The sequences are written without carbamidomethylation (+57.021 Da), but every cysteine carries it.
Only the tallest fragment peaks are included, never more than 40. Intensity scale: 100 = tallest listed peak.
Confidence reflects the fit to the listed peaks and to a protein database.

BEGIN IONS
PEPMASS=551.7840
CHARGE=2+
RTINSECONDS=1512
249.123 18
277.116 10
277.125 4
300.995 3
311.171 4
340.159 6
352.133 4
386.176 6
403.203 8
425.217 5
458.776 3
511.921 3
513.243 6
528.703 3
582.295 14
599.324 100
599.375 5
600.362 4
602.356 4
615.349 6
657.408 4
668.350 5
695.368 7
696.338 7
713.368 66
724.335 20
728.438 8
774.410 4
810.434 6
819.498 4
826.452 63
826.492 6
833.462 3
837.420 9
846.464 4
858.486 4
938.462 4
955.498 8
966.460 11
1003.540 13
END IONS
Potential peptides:
1) FEINPVNNR - confident
Mass error: -3.0 ppm; Share of listed intensity explained: 65%; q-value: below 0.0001; Protein: Peptide chain release factor 2 (prfB, P66024); Protein positions: 2-10; Species: Escherichia coli; Order not shown by the fragments: P5-V6, N7-R9
Peak assignments: 249.123: a(2), 277.116: b(2), 311.171: int. NPV, 386.176: y(3)-NH3, 403.203: y(3), 582.295: y(5)-NH3, 599.324: y(5), 696.338: y(6)-NH3, 713.368: y(6), 826.452: y(7), 938.462: y(8)-NH3, 955.498: y(8)

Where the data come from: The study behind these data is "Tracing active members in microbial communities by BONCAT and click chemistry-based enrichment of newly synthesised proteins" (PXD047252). The study covers Saccharomyces cerevisiae and Escherichia coli str. K-12 substr. W3110. Sample details: extract: newly synthesised protein eluate (amino acid-blocked streptavidin beads). Proteins were cut into peptides with trypsin. Instrument used: Bruker Daltonics timsTOF series.